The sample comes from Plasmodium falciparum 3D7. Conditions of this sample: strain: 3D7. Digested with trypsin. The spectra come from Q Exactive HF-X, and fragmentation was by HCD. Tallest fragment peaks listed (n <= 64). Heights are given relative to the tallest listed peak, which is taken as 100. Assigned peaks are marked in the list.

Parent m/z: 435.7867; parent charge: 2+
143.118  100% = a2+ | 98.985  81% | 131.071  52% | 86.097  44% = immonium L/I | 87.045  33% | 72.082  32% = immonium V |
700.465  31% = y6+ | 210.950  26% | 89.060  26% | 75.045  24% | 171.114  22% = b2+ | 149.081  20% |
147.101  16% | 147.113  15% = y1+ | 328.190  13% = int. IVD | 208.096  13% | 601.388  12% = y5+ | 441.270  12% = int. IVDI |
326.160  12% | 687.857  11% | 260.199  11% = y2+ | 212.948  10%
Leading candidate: GIVDILLK (very strong)
Chemical formula: C41H75N9O11 | Calculated monoisotopic mass: 869.5586 Da | Error: +0.3 ppm | Taxon: Plasmodium falciparum | Neutral mass: 869.559 Da